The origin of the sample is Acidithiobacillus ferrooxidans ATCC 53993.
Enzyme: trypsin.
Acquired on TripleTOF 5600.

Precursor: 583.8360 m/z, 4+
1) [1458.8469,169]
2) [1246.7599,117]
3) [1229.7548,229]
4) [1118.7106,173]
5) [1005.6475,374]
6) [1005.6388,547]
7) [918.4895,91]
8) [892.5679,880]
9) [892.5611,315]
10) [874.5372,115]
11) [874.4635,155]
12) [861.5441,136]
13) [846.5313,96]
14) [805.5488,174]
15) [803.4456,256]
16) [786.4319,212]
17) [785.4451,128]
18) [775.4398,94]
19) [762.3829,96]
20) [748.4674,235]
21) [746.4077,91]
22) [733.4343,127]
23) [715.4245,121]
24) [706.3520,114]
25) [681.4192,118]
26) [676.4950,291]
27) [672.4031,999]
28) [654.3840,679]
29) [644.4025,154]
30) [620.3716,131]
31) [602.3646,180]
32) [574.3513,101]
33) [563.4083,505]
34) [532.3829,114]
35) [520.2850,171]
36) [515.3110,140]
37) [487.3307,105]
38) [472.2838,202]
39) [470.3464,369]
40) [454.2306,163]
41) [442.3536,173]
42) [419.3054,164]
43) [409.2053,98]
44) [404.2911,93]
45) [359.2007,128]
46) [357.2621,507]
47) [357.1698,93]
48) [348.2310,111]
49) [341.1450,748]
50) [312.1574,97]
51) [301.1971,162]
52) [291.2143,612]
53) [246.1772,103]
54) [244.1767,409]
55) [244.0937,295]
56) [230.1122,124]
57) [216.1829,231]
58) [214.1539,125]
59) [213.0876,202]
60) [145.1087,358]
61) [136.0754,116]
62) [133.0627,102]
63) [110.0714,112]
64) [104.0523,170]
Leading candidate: [+144.1021]-VLLDSMAPDQIISEIK[+144.1021]K[+144.1021]
Match confidence: firm
Modifications: an iTRAQ 4-plex tag on the N-terminus, an iTRAQ 4-plex tag on K16 and an iTRAQ 4-plex tag on K17
Elemental formula: C96[13C]9H182N23[15N]3O30S
Monoisotopic mass: 2331.3449 Da
Bond coverage: 12 of 16
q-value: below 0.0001
Protein: NADH-quinone oxidoreductase subunit F (DN052_09465, A0A2W1K299)
Position in protein: 34-50
Observed mass: 2331.315 Da
Order taken from the database: D4-S5, A7-P8, D9-I11
Annotation:
* 104.05 = imm. M
* 145.11 = cleaved tag
* 213.09 = int. PD
* 216.18 = a1
* 244.09 = int. DQ
* 244.18 = b1
* 291.21 = y1
* 341.15 = int. PDQ
* 357.26 = b2
* 442.35 = a3
* 454.23 = int. PDQI
* 470.35 = b3
* 563.41 = y2
* 602.36 = int. SEIK[+144.1021]
* 654.38 = b5-H2O
* 672.40 = b5
* 676.50 = y3
* 681.42 = y9++
* 785.45 = b6-H2O
* 803.45 = b6
* 805.55 = y4
* 892.57 = y5
* 1005.65 = y6
* 1229.75 = y8-NH3